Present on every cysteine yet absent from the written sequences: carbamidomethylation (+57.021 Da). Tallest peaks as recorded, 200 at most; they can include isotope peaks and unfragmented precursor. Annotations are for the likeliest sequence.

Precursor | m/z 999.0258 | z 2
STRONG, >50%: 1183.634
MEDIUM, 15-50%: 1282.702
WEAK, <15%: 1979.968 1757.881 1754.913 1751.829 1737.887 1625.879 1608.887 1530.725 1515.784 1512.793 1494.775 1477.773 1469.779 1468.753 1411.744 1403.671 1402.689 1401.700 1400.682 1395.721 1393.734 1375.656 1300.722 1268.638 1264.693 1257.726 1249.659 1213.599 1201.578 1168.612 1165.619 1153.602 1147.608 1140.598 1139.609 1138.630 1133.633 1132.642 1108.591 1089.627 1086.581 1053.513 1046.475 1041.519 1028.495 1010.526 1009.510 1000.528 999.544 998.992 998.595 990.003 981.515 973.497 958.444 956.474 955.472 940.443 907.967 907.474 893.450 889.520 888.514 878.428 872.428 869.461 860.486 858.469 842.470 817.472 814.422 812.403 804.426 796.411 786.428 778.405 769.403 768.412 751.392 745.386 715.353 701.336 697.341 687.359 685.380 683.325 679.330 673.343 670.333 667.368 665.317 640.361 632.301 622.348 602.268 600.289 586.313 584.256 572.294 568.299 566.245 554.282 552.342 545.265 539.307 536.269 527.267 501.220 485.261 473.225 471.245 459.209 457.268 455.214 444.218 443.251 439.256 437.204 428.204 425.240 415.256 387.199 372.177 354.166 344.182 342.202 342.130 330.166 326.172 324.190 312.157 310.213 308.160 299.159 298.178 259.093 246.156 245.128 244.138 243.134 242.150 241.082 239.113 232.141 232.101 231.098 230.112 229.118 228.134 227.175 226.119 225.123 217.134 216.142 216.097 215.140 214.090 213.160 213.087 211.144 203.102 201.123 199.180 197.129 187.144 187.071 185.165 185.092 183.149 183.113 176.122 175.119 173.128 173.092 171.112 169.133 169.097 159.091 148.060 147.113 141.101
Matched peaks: 175.119 y1, 387.199 y3, 444.218 y4, 545.265 y5, 632.301 y6, 745.386 y7, 858.469 y8, 973.497 y9, 1086.581 y10, 1183.634 y11, 1282.702 y12, 1411.744 y13, 1512.793 y14, 1625.879 y15, 1754.913 y16, 243.134 b2, 372.177 b3, 485.261 b4, 586.313 b5, 715.353 b6, 814.422 b7, 956.474 y9-17, 1165.619 y11-18, 1264.693 y12-18, 1393.734 y13-18, 1494.775 y14-18, 1737.887 y16-17, 225.123 b2-18, 354.166 b3-18, 568.299 b5-18, 697.341 b6-18, 796.411 b7-18, 215.140 a2, 344.182 a3, 457.268 a4, 687.359 a6, 786.428 a7, 169.133 internal VP-28, 173.128 internal IS-28, 183.113 internal IS-18, 183.149 internal PI-28, 185.092 internal PD-28, 197.129 internal VP, 199.180 internal II-28, 201.123 internal IS, 203.102 internal TE-28, 211.144 internal PI, 213.087 internal PD, 227.175 internal II, 229.118 internal EV, 231.098 internal TE, 241.082 internal EE-18, 259.093 internal EE, 308.160 internal EVP-18, 310.213 internal VPI, 312.157 internal TEV-18, 326.172 internal EVP, 330.166 internal TEV, 342.202 internal IDI, 415.256 internal IIST, 425.240 internal VPID, 439.256 internal EVPI, 443.251 internal LTEV, 473.225 internal EELT, 552.342 internal PIDII, 176.122 y1+i, 214.090 internal PD+i, 216.142 a2+i, 232.101 internal TE+i, 244.138 b2+i
Best candidate: IEELTEVPIDIISTGPDR, 99%
Modified residues: none
Formula: C87H145N21O32
Explained intensity: 80%
Backbone bonds with an ion: 15 of 17
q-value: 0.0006
Protein: Adenylosuccinate synthetase (purA, A0A144JD77)
Measured neutral mass: 1996.037 Da
Residues the ladder does not order: I1-E2, P16-D17

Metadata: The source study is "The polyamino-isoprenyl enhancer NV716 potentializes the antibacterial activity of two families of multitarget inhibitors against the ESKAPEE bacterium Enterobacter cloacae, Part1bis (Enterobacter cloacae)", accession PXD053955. Taxonomy: Enterobacter cloacae. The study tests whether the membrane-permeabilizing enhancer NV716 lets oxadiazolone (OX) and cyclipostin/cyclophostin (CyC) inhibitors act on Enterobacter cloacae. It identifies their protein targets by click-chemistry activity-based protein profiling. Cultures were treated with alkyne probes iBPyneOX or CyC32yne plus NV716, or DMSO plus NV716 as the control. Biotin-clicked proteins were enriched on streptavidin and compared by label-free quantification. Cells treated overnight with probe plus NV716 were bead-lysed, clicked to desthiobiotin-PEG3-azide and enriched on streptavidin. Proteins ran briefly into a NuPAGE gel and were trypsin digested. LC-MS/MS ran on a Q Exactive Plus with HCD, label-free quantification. Sample conditions: strain: ATCC 23355; material: cell lysate; extract: streptavidin enrichment of click-labelled proteins. Protease used: trypsin. The experiment used Q Exactive Plus as its mass spectrometer. Multiply charged fragments may be listed at their singly charged m/z, since the data were charge-deconvoluted.